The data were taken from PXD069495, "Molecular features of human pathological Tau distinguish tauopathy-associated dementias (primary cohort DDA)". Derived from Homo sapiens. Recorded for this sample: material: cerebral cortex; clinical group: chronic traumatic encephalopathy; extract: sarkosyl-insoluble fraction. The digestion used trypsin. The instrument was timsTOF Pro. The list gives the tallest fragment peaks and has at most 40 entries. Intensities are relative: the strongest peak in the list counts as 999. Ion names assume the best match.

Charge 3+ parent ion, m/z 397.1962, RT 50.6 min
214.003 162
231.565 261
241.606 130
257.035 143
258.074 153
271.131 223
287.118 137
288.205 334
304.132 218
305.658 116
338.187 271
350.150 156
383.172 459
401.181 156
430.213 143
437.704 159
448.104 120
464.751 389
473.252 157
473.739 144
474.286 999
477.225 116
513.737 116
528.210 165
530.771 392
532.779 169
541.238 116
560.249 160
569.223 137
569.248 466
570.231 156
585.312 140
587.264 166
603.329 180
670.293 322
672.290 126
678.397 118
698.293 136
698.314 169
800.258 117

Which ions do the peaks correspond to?
y2 288.205 | y3 474.286 | y4 603.329 | y7++ 530.771 | b3 401.181 | b4 587.264 | y4-H2O 585.312 | y6-NH3++ 464.751 | b3-H2O 383.172 | b4-H2O 569.248 | b4-NH3 570.231 | b5-H2O 698.293

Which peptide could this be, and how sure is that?
EDRWEWLR
Assignment confidence: very high
Lower-ranked matches: none close

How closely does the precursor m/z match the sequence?
From the calculated m/z, 397.1965, an error of -0.7 ppm follows.

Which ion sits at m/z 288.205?
Identity of m/z 288.205: y2 - the last 2 residues (LR), charge 1+.

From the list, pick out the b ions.
b3 and b4.

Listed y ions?
y2, y3, y4 and y7.